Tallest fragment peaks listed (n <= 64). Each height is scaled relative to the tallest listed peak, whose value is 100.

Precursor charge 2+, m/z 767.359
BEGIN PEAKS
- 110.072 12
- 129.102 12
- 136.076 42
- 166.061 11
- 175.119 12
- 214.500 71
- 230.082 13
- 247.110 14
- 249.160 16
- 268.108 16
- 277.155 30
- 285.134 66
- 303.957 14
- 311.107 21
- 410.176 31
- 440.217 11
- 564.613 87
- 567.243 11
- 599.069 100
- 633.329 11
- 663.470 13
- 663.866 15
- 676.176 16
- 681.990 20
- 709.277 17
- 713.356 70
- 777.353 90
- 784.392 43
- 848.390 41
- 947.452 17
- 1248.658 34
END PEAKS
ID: LYYM[Oxidation]VAPSAEAM[Oxidation]R
Probability correct: 0.99
Alternative assignments: nothing close
Formula: C67H104N16O21S2
Monoisotopic mass: 1532.7003 Da
Matched intensity: 41%
Bonds covered: 6 of 12
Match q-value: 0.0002
Precursor neutral mass: 1532.703 Da
Stretches of unproven order: L1-Y2, P7-M12
Assigned peaks:
immonium Y	136.08
y1+	175.12
a2+	249.16
b2+	277.16
internal-YM[Oxidation]V	410.18
b3+	440.22
y7-CH4SO+	713.36
y7+	777.35
y8-CH4SO+	784.39
y8+	848.39
y9+	947.45

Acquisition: The biological source of the sample is Mus musculus. Conditions of this sample: strain: mHippoE-2; material: hippocampal cell line lysate; extract: RNA pulldown, streptavidin-agarose, biotin elution. The enzyme used for digestion was trypsin. Spectra from Q Exactive HF.